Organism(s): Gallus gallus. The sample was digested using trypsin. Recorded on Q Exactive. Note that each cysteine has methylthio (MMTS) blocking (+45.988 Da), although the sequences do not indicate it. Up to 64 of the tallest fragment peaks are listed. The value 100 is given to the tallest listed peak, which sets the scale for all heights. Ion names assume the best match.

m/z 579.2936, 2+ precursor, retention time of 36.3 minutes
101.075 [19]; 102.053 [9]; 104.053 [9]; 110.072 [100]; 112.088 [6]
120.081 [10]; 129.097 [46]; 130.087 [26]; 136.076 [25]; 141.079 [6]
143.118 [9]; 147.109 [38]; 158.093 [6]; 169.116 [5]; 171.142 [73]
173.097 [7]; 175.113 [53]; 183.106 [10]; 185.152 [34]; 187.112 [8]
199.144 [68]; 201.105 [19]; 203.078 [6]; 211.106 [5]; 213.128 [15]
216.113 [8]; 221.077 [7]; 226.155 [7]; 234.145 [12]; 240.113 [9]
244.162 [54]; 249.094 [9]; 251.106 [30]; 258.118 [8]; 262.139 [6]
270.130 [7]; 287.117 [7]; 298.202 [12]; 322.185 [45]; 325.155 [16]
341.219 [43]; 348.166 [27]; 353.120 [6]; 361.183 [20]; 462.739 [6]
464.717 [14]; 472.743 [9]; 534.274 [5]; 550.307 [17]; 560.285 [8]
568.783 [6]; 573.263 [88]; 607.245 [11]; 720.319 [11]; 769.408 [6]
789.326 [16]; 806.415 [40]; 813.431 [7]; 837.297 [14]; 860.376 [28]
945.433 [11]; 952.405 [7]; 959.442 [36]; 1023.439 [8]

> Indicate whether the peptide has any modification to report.
No reportable modification.

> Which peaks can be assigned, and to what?
112.09 is imm(R-NH3); 158.09 is y1-NH3; 199.14 is b2; 361.18 is y3; 573.26 is y5; 860.38 is y8; 959.44 is y9

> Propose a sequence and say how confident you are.
  VVVATDPDADR	99%

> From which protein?
Phosphoglucomutase 2 like 1 (PGM2L1, F1NAA5), residues 327 to 337.